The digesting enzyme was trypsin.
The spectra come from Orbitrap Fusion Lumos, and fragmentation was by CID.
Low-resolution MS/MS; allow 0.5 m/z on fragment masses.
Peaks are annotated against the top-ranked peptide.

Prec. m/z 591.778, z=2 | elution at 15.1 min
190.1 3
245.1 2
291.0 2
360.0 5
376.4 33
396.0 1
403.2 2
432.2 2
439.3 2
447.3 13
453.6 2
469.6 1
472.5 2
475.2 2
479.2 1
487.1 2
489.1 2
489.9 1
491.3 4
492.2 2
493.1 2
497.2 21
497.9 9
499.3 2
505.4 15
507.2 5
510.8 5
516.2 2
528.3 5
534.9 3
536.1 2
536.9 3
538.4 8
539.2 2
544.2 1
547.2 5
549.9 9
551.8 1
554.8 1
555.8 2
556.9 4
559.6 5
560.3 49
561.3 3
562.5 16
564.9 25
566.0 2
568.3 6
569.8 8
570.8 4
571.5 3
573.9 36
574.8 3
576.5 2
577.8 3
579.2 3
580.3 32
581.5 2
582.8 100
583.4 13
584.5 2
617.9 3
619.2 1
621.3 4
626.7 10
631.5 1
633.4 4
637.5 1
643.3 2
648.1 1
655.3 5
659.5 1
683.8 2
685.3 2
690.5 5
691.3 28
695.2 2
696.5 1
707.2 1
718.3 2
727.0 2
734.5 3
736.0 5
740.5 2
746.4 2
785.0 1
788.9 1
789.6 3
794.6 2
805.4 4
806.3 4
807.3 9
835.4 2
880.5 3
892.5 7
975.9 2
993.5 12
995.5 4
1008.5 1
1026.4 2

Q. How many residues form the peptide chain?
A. 8 amino acid residues.

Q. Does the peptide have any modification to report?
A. Yes. To report: acetylation on the N-terminus, oxidation on M1 and a TMT 6/10/11-plex tag on K8.

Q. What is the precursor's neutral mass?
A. 1181.541 Da, from (m/z − 1.00728) × 2.

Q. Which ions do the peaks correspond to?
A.
376.4,y1
447.3,y2
562.5,y3
690.5,y4
805.4,y5
892.5,y6
993.5,y7
497.2,y7(2+)
190.1,b1
621.3,b5
807.3,b7
475.2,b4-H2O
582.8,parent-H2O(2+)

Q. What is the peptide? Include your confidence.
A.
* (ac)-M(ox)TSDQDAK(tmt) (confident, 99%)

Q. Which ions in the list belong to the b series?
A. b1, b5 and b7.

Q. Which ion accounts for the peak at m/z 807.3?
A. mz=807.3; ion=b7; description=the first 7 residues (MTSDQDA), charge 1+

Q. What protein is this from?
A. La-related protein 4B (LARP4B, Q92615), residues 1 to 8.